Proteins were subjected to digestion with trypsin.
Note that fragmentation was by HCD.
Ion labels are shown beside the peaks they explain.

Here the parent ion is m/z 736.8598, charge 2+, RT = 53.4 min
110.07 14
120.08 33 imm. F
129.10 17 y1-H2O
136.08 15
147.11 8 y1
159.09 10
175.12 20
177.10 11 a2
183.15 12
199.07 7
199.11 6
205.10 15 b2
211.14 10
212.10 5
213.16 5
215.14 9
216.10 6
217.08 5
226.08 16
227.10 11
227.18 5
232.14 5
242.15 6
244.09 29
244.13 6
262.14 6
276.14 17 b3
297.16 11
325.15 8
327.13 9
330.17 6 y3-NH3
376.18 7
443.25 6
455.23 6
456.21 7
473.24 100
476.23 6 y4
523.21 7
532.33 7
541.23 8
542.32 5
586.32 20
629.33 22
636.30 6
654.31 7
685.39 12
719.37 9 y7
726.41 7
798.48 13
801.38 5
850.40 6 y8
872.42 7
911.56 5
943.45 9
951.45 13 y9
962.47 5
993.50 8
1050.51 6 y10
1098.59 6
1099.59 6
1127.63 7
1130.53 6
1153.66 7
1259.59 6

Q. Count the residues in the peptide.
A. Number of residues: 14.

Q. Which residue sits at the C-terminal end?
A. K (lysine).

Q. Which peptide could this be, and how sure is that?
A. GFAFVTMGSVEEAK
Chance of being right: 0.99

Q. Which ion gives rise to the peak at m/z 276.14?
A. m/z 276.14 corresponds to b3, i.e. the first 3 residues (GFA), charge 1+.

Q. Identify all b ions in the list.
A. b2 and b3.

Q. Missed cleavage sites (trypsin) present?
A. None present.